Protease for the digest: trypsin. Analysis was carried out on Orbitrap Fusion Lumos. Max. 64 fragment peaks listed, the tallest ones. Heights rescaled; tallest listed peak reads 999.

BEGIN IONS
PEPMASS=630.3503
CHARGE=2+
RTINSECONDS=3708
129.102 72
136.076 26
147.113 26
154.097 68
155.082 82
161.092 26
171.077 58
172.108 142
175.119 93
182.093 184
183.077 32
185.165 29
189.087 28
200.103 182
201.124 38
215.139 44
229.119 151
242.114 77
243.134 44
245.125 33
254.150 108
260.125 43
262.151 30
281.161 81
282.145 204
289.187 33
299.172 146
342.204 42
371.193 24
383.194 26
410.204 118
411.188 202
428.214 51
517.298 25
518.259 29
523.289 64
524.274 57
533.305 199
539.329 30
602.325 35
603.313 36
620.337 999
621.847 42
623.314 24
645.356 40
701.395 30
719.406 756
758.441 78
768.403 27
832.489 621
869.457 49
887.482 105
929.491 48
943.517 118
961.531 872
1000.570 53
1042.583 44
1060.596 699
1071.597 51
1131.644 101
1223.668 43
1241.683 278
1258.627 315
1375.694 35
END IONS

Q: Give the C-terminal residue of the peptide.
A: Arginine, R.

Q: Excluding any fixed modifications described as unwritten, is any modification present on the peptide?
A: No modifications to list.

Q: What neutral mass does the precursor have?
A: Neutral mass: 1258.686 Da; formula: (m/z − 1.00728) × 2.

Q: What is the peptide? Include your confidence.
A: QAVELVSGTISR [99%]

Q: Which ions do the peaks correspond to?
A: 175.119 y(1) | 262.151 y(2) | 533.305 y(5) | 620.337 y(6) | 719.406 y(7) | 832.489 y(8) | 961.531 y(9) | 1060.596 y(10) | 1131.644 y(11) | 200.103 b(2) | 299.172 b(3) | 428.214 b(4) | 245.125 y(2)-NH3 | 602.325 y(6)-H2O | 603.313 y(6)-NH3 | 701.395 y(7)-H2O | 943.517 y(9)-H2O | 1042.583 y(10)-H2O | 182.093 b(2)-H2O | 183.077 b(2)-NH3 | 281.161 b(3)-H2O | 282.145 b(3)-NH3 | 410.204 b(4)-H2O | 411.188 b(4)-NH3 | 523.289 b(5)-H2O | 524.274 b(5)-NH3 | 172.108 a(2) | 201.124 int(IS) | 215.139 int(TI) | 229.119 int(VE) | 243.134 int(EL) | 342.204 int(VEL)

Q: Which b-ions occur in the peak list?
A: b2, b3 and b4.

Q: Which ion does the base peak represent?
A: At m/z 620.337: y(6), corresponding to the last 6 residues (SGTISR), charge 1+.

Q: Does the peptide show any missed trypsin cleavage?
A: No.

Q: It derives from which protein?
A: Juvenile hormone esterase binding protein (g.13684, A0A1B6GAU0, Cuerna arida), residues 144 to 155.